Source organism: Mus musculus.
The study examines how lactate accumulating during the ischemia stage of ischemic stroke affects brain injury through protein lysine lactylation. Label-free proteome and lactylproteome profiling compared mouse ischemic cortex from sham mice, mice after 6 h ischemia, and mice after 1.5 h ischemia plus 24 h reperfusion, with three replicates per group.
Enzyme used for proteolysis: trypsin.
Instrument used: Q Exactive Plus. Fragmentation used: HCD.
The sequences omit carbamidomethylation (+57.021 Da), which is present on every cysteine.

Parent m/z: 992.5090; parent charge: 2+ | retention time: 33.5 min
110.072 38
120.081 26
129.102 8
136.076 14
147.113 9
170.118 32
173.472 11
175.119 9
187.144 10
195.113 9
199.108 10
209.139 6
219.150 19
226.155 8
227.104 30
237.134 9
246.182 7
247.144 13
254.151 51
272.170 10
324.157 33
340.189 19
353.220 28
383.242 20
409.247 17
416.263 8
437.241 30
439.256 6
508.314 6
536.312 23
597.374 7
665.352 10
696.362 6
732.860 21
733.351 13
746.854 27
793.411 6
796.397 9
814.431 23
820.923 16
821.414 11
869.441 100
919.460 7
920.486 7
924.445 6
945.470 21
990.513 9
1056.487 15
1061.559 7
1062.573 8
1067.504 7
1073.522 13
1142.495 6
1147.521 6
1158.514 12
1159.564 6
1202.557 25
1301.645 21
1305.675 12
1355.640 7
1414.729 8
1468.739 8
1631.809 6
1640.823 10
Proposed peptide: VFPPEIVEQMGCK[hydroxyisobutyryl]HVK
Confidence in the match: probable, 90%
PTMs: hydroxyisobutyrylation on K13
Molecular formula: C89H142N22O25S2
Precursor mass error: +3.9 ppm
Bond coverage: 12 of 15
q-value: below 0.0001
Organism: Mus musculus
Order not fixed by the main ion series: V1-F2, P4-E5, G11-C12
Explained peaks: 147.113 (y1), 246.182 (y2), 383.242 (y3), 597.374 (y4), 814.431 (y6), 945.470 (y7), 1073.522 (y8), 1202.557 (y9), 1301.645 (y10), 1414.729 (y11), 1640.823 (y13), 820.923 (y13^2+), 869.441 (y14^2+), 247.144 (b2), 919.460 (b15^2+), 129.102 (y1-H2O), 1056.487 (y8-NH3), 219.150 (a2), 324.157 (internal PPE), 340.189 (internal PEI), 437.241 (internal PPEI), 439.256 (internal PEIV), 536.312 (internal PPEIV), 665.352 (internal PPEIVE), 696.362 (internal PEIVEQ), 110.072 (immonium H), 120.081 (immonium F)